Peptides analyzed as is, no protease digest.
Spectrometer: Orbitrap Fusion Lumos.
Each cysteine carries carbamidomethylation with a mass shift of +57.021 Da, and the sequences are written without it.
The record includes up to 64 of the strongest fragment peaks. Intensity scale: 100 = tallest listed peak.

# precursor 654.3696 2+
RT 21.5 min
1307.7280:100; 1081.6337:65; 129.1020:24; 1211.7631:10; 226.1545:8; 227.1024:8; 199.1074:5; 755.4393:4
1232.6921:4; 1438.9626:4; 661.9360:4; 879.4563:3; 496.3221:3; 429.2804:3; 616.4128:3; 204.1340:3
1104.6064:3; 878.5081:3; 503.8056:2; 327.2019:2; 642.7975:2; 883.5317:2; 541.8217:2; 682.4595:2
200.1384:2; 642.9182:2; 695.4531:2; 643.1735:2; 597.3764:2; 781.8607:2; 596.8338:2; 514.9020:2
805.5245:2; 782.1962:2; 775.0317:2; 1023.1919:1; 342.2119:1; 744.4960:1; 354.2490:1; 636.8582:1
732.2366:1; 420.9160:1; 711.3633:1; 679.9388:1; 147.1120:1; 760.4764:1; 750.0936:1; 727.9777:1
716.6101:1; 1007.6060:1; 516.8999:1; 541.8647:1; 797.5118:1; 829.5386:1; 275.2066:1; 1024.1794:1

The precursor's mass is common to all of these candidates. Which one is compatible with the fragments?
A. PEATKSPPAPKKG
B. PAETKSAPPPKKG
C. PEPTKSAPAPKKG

Candidate C. The matched b and y ions number 9 for A, 5 for B and 11 for C.

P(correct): 0.99
Identified fragments: 199.11 -> a2, 204.13 -> y2, 227.10 -> b2, 327.20 -> int PTK, 354.25 -> int PKK, 429.28 -> y4, 596.83 -> y12-18^2, 597.38 -> y6, 711.36 -> b7, 755.44 -> y8, 879.46 -> b9, 883.53 -> y9, 1081.63 -> y11, 1104.61 -> b11, 1232.69 -> b12, 1307.73 -> parent